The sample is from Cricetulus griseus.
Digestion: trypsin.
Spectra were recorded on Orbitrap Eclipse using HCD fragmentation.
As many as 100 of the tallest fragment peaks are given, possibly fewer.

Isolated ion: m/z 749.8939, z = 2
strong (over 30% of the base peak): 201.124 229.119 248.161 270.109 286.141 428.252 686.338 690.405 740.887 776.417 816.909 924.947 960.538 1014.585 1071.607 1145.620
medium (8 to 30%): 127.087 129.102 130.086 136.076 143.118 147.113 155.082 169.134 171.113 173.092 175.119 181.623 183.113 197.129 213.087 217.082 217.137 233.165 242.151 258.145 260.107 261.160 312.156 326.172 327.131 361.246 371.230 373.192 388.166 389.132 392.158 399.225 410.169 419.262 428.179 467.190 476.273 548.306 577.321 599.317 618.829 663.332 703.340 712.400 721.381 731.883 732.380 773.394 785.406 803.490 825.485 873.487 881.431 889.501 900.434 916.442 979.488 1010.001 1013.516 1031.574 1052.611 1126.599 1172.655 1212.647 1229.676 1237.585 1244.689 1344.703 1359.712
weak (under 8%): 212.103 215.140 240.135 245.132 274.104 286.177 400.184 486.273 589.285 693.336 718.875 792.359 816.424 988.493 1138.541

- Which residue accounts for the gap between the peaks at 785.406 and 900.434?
  Subtraction gives 115.028, which matches the residue mass of aspartate (D) (115.027).

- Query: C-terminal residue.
  K, lysine.

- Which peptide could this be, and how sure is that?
  1. IMQLLDVPPSEEK [0.99]

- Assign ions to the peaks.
  * 129.102 = y1-H2O
* 130.086 = y1-NH3
* 147.113 = y1
* 217.137 = a2
* 245.132 = b2
* 258.145 = y2-H2O
* 373.192 = b3
* 486.273 = b4
* 589.285 = y5
* 618.829 = y11-H2O++
* 686.338 = y6
* 740.887 = parent-H2O++
* 785.406 = y7
* 900.434 = y8
* 1013.516 = y9
* 1126.599 = y10
Another precursor seems to contribute: TAIC(cam)NLILGNPPSK (2+, m/z 749.41): b2 173.092, b3 286.177, y4 428.252, y6 599.317, y7 712.400, y8 825.485, y10 1052.611, y11 1212.647